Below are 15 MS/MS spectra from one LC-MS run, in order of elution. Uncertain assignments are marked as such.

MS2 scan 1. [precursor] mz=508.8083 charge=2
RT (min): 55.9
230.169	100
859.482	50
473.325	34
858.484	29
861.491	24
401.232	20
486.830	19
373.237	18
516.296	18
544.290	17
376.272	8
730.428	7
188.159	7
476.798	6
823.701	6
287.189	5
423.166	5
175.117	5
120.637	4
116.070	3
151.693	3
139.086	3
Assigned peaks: nothing assigned
Proposed peptide: unknown

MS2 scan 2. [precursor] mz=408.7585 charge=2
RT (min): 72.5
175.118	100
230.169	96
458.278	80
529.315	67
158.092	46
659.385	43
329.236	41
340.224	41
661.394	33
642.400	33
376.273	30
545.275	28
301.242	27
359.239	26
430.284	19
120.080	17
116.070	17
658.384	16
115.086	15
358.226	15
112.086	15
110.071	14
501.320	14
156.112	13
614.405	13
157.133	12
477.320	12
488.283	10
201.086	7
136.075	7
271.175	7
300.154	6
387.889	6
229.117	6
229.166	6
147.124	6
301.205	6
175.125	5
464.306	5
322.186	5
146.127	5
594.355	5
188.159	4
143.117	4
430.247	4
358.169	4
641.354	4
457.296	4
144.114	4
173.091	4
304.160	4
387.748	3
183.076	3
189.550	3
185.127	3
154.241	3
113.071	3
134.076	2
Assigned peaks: nothing assigned
Proposed peptide: unassigned

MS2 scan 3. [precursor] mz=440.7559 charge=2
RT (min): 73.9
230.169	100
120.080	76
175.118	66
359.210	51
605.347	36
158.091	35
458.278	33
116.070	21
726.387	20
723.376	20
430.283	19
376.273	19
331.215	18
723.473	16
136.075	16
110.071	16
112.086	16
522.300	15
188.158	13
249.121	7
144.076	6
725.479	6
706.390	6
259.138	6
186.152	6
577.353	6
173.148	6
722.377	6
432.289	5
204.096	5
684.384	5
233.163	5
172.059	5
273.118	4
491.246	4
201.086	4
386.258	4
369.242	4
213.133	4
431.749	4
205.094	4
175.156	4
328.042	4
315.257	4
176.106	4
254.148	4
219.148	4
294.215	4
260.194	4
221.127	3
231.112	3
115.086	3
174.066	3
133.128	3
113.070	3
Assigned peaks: nothing assigned
Proposed peptide: unidentified

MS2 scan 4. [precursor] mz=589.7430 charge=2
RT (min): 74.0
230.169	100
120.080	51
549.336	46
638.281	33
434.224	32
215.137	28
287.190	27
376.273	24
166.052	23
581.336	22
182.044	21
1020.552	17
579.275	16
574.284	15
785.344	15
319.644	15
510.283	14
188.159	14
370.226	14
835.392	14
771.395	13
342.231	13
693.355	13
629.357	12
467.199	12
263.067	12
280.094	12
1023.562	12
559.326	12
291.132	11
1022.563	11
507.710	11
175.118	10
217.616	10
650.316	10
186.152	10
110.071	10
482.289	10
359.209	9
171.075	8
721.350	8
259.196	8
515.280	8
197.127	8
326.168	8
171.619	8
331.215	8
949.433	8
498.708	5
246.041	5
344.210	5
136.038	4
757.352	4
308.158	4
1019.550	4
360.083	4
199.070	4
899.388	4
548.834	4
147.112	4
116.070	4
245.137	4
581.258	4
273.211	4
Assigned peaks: nothing assigned
Proposed peptide: none found

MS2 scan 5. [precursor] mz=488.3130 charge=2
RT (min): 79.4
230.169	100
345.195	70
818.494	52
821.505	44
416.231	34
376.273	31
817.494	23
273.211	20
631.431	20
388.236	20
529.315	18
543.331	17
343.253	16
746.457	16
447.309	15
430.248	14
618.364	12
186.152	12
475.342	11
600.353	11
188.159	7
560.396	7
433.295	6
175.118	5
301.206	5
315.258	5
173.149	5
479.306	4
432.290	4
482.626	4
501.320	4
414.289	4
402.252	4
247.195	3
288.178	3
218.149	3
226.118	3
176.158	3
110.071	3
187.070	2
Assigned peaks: nothing assigned
Proposed peptide: unassigned

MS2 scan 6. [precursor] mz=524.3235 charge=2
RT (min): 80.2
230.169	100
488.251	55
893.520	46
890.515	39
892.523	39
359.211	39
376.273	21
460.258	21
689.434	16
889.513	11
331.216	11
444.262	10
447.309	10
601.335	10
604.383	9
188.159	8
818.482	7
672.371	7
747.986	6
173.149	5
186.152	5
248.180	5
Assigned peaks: nothing assigned
Proposed peptide: no peptide assigned

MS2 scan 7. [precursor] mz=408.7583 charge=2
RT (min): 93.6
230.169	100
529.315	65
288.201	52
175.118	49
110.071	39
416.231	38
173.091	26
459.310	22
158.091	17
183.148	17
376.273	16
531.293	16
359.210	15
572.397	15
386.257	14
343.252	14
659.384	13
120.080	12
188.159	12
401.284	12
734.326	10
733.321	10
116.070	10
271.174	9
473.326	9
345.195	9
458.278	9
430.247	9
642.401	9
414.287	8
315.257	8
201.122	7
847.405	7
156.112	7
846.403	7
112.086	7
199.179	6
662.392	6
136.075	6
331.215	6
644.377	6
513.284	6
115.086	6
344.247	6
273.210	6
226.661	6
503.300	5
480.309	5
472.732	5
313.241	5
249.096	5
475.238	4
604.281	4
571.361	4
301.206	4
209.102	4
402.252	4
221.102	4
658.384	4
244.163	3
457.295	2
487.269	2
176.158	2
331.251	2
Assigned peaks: nothing assigned
Proposed peptide: unassigned

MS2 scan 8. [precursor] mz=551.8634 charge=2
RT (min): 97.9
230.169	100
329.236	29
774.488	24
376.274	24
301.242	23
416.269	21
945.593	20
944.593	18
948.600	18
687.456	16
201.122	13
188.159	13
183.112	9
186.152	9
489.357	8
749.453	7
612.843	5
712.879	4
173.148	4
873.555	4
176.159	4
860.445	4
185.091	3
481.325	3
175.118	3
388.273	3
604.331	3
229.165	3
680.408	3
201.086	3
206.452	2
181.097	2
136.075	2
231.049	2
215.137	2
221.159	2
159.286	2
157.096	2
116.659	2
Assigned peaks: nothing assigned
Proposed peptide: no confident match

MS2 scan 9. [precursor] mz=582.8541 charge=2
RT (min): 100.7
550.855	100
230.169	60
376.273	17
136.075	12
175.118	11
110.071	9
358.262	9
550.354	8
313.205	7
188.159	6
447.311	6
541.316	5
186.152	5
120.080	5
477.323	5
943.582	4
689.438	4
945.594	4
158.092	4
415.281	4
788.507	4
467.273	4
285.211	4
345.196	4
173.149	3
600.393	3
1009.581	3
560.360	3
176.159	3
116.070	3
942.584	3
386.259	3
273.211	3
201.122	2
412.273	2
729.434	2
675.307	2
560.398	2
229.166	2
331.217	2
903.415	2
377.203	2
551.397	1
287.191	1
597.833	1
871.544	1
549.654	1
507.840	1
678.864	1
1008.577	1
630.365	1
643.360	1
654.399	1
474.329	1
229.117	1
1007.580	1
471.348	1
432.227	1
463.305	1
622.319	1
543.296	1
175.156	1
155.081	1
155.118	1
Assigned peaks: nothing assigned
Proposed peptide: not identified

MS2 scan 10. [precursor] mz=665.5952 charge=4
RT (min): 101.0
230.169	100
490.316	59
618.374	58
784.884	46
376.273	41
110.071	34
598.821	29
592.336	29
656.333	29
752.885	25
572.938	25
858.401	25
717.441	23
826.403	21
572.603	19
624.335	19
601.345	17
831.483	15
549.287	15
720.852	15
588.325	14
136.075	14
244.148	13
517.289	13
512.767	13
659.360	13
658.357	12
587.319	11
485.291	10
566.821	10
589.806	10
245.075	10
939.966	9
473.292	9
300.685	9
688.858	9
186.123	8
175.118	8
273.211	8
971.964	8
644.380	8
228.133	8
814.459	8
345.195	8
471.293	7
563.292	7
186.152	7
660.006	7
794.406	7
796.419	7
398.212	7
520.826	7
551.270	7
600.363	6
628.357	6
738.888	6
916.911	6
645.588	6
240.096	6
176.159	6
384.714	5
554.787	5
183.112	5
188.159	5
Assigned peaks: nothing assigned
Proposed peptide: none found

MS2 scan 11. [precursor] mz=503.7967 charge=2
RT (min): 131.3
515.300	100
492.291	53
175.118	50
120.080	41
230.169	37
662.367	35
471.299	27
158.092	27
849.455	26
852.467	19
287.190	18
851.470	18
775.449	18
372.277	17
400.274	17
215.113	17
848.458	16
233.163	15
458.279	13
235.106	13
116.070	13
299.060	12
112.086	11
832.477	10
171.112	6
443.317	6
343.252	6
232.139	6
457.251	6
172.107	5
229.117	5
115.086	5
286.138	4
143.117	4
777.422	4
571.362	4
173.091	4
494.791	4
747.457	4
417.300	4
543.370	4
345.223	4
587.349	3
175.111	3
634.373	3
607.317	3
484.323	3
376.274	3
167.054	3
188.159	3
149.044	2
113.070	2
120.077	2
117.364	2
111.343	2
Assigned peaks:
175.118 y1
232.139 y2
345.223 y3
492.291 y4
607.317 y5
287.190 b1
400.274 b2
515.300 b3
662.367 b4
775.449 b5
832.477 b6
158.092 y1-NH3
215.113 y2-NH3
372.277 a2
634.373 a4
747.457 a5
494.791 precursor-H2O++
143.117 int(IG-CO)
171.112 int(IG)
229.117 int(ID)
112.086 imm R-NH3
120.080 imm F
230.169 tag ion
Proposed peptide: [+229.1629]-GIDFIGR
ID confidence: very likely
Formula: C43[13C]4H76N11[15N]O12
Calculated mass: 1005.5810 Da
Precursor mass error: -2.2 ppm
Share of listed intensity explained: 66%

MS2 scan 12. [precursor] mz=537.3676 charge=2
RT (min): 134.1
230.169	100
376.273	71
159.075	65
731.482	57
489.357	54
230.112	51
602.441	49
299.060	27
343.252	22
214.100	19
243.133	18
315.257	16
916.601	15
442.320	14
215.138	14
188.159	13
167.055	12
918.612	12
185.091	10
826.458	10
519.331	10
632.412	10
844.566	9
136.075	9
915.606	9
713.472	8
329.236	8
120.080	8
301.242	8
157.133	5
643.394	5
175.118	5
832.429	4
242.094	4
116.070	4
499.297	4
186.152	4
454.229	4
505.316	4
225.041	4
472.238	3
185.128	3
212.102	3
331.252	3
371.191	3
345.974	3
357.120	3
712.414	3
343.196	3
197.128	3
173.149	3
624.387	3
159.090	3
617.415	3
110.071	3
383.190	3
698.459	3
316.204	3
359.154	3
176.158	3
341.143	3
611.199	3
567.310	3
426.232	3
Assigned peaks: nothing assigned
Proposed peptide: no reliable match

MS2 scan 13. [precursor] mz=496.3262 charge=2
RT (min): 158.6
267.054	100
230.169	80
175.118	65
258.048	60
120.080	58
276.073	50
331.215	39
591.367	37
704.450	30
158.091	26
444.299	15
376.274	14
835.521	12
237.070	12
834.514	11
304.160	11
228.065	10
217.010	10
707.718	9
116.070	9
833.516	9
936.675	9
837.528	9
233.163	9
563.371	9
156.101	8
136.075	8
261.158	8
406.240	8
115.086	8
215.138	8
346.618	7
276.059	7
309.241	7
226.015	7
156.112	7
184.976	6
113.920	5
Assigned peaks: nothing assigned
Proposed peptide: no peptide assigned

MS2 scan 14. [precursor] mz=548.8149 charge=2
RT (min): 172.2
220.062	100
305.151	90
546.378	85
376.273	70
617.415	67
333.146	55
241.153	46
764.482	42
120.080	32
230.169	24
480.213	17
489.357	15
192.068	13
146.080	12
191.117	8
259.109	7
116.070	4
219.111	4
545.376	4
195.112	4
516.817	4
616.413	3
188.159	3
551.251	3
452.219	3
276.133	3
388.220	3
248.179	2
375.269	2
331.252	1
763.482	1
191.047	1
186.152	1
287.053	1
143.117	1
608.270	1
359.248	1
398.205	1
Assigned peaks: nothing assigned
Proposed peptide: unknown

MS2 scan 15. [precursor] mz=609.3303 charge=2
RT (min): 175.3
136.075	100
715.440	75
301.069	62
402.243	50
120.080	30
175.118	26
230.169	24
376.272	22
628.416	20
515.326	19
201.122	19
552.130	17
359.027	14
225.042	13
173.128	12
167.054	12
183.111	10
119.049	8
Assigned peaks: nothing assigned
Proposed peptide: no peptide assigned

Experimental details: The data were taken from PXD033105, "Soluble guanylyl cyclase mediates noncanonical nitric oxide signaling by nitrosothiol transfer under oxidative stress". Species listed for the study: Mus musculus and Rattus norvegicus. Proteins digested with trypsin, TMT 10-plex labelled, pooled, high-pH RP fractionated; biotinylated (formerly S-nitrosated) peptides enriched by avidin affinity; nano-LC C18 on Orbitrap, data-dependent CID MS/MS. The enzyme used for digestion was trypsin. Source instrument: Q Exactive HF.